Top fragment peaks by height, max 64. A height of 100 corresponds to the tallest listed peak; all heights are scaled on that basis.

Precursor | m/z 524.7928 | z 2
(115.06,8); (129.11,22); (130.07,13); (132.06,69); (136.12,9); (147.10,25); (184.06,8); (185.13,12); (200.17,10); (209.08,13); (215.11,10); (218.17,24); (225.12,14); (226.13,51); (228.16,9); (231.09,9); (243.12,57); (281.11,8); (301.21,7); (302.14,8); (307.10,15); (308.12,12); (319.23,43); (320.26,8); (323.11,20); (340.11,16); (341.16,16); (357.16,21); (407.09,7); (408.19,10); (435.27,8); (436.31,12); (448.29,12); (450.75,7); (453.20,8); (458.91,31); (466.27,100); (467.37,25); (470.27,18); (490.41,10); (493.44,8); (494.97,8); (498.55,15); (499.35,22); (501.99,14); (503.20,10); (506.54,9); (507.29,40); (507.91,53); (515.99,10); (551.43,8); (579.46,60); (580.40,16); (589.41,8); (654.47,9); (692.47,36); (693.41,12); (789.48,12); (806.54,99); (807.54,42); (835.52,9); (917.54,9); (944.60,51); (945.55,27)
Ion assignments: 147.10 [y1+], 218.17 [y2+], 319.23 [y3+], 466.27 [y4+], 579.46 [y5+], 692.47 [y6+], 806.54 [y7+], 243.12 [b2+], 357.16 [b3+], 470.27 [b4+], 129.11 [y1-H2O+], 200.17 [y2-H2O+], 301.21 [y3-H2O+], 302.14 [y3-NH3+], 448.29 [y4-H2O+], 281.11 [y5-H2O++], 789.48 [y7-NH3+], 917.54 [y8-NH3+], 225.12 [b2-H2O+], 226.13 [b2-NH3+], 340.11 [b3-NH3+], 453.20 [b4-NH3+], 215.11 [a2+], 515.99 [precursor-H2O++], 467.37 [y4+ 13C], 580.40 [y5+ 13C], 693.41 [y6+ 13C], 807.54 [y7+ 13C]
Proposed sequence: NQNLIFTAK
Est. probability: 0.99
Modified residues: none
Molecular formula: C47H77N13O14
Calculated mass: 1047.5713 Da
Error: -0.2 ppm
Share of listed intensity explained: 56%
Cleavages seen: 7 of 8
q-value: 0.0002
From protein: Trigger factor (tig, B8I8F4)
Protein positions: 101-109
Protein's organism: Ruminiclostridium cellulolyticum
Residues whose order the peaks leave open: N1-Q2

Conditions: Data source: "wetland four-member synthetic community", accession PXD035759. Sample details: organism: Ruminiclostridium cellulolyticum + Desulfovibrio vulgaris + Methanospirillum hungatei + Methanosaeta concilii; strain: H10 + Hildenborough + JF-1 + GP6; material: cells (quad-culture cell pellet); medium: modified VM medium with 10 g/L cellulose. Peptides were generated by digestion with trypsin. MS instrument: LTQ Orbitrap Elite | fragmentation: HCD. Fragments were measured at unit resolution, so match them within 0.5 m/z.